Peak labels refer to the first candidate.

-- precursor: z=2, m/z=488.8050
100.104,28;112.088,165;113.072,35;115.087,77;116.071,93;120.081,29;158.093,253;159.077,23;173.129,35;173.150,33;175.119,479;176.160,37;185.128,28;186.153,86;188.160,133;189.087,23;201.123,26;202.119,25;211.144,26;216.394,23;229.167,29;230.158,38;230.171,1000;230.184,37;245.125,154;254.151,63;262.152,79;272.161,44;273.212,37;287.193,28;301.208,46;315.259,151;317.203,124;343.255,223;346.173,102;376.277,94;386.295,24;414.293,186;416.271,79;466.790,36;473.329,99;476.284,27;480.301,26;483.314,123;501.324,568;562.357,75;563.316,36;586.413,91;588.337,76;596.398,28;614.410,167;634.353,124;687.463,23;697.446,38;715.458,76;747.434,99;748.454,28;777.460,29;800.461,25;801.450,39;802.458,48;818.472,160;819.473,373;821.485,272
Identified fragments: immonium R-NH3 112.088; y1-NH3 158.093; int. AS 159.077; int. SL-CO 173.129; y1 175.119; int. TS 189.087; int. SL 201.123; cleaved tag 230.171; y2-NH3 245.125; int. ASL-H2O 254.151; y2 262.152; int. ASL 272.161; a1 315.259; b1 343.255; y3-NH3 346.173; a2 386.295; b2 414.293; a3 473.329; y4 476.284; b3-H2O 483.314; b3 501.324; y5 563.316; a4 586.413; b4-H2O 596.398; b4 614.410; y6 634.353; a5 687.463; b5-H2O 697.446; b5 715.458
Proposed peptide: (+229.16)-LASLTSR
Match probability: 0.99
Molecular formula: C39[13C]4H78N11[15N]O13
Theoretical neutral mass: 975.5916 Da
Precursor error: +4.0 ppm
Backbone bonds with an ion: 6 of 6
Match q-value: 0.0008
Precursor neutral mass: 975.595 Da
Stretches of unproven order: none

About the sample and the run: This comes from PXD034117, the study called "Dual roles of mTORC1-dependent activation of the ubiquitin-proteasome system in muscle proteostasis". Sample: Mus musculus. Experimental condition: material: skeletal muscle. enzyme=trypsin. Spectra were acquired on Q Exactive HF.